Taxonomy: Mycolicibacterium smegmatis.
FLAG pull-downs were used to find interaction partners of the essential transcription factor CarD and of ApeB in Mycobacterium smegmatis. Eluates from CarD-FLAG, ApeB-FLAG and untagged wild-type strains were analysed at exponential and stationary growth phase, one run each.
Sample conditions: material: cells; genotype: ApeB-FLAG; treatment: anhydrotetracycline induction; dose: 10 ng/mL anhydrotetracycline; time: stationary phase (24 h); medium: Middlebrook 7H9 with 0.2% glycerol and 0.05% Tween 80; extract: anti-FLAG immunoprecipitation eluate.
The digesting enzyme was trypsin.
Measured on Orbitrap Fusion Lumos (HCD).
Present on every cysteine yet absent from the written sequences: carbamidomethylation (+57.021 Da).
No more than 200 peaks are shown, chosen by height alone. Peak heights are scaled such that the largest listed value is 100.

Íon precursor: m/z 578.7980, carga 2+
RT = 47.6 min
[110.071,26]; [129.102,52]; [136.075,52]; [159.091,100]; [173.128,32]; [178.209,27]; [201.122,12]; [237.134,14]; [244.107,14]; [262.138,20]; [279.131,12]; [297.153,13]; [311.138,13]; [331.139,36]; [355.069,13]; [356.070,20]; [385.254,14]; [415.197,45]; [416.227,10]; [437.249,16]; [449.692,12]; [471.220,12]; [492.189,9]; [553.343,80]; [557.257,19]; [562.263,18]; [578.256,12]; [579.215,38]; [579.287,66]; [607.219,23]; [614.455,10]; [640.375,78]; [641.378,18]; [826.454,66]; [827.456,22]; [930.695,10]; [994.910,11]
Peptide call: SGWWSPAPLR
Reliability: 0.90
Other candidates: none in contention
Modifications: none
Precursor mass error: -0.9 ppm
Explained intensity: 41%
Backbone bonds with an ion: 4 of 9
Taxon: Mycolicibacterium smegmatis
Order not fixed by the main ion series: S1-W3, P6-A7, P8-R10
Peak annotations:
ion	m/z
y3	385.25
y5	553.34
y6	640.38
y7	826.45
b3	331.14
int(GW)	244.11
immonium W	159.09
y6 13C	641.38
y7 13C	827.46